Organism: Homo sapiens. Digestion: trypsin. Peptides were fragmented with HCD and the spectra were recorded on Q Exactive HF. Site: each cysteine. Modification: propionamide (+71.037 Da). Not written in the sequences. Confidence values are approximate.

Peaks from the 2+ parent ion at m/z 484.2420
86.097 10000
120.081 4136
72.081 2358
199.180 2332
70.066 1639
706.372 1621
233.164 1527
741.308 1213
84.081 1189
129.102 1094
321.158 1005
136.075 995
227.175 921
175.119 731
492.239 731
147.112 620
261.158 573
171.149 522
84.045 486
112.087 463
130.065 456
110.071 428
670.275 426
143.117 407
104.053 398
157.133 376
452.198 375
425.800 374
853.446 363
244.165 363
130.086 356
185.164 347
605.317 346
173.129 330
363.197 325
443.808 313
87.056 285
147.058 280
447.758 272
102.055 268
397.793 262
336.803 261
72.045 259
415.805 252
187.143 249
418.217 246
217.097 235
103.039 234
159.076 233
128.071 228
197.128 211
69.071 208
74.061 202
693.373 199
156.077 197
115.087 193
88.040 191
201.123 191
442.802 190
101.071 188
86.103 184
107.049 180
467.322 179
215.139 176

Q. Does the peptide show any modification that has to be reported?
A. None.

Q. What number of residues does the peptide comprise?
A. 8 amino acid residues.

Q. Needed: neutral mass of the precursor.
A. That works out to 966.469 Da: (m/z − 1.00728) × 2.

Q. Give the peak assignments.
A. 147.11 [y1]; 321.16 [y2]; 452.20 [y3]; 670.28 [y5]; 741.31 [y6]; 227.18 [b2]; 129.10 [y1-H2O]; 130.09 [y1-NH3]; 199.18 [a2]; 84.08 [K-NH3 immonium]; 86.10 [L/I immonium]; 104.05 [M immonium]

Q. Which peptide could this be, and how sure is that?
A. LLASMMCK (firm, 99%)

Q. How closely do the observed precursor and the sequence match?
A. Calculated m/z 484.2423 implies an error of -0.6 ppm.

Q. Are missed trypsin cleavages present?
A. No site was missed.

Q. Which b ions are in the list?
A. b2.

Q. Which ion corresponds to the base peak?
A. The peak at m/z 86.097 belongs to L/I immonium, i.e. the immonium ion of leucine or isoleucine.